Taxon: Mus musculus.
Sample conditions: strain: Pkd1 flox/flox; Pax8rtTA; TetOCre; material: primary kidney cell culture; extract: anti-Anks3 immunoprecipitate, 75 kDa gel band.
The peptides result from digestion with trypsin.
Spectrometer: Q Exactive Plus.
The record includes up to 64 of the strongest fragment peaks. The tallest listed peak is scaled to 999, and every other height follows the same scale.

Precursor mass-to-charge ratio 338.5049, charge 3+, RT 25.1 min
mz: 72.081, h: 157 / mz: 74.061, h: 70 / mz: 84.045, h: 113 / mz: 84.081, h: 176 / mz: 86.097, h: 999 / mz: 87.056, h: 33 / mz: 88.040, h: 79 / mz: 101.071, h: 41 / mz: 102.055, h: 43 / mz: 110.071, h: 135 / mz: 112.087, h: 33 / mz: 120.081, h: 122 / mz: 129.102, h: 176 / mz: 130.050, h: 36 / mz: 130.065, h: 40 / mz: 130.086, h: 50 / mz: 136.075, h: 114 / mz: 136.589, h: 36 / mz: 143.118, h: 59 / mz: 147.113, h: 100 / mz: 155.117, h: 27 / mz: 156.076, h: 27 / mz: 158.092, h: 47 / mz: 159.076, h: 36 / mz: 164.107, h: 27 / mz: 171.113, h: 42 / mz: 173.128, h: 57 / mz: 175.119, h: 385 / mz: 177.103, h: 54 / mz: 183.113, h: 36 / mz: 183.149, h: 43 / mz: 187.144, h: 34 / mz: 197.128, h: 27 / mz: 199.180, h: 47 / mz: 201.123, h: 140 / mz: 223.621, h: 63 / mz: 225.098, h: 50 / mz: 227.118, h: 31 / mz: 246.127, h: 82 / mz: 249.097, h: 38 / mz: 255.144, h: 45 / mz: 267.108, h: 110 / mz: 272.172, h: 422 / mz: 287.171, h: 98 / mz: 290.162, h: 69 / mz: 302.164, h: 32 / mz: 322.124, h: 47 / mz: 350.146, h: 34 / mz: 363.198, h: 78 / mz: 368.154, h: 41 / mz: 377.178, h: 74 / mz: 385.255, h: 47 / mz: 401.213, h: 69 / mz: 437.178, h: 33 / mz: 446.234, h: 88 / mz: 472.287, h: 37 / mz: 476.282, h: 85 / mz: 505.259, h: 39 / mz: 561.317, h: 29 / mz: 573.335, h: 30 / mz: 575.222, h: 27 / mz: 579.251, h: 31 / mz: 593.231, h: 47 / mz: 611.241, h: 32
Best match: EHTSSSLPR - 99%
Mods: none
Formula: C41H68N14O16
Monoisotopic mass: 1012.4938 Da
Precursor mass error: -0.9 ppm
Bond coverage: 6 of 8
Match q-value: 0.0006
Protein match: MKIAA0218 protein (Tatdn2, Q571H2)
Protein positions: 511-519
Observed mass: 1012.493 Da
Order not shown by the fragments: E1-H2
Peak assignments: {"y1": 175.119, "y2": 272.172, "y2 2+": 136.589, "y3": 385.255, "y4": 472.287, "b2": 267.108, "b3": 368.154, "y1-NH3": 158.092, "y2-NH3": 255.144, "b2-H2O": 249.097, "b3-H2O": 350.146, "b4-H2O": 437.178, "b6-H2O": 611.241, "a1": 102.055, "internal-SL-CO": 173.128, "internal-SL-H2O": 183.113, "internal-SL": 201.123, "Imm-T": 74.061, "Imm-E-H2O": 84.045, "Imm-L/I": 86.097, "Imm-H": 110.071, "Imm-R-NH3": 112.087}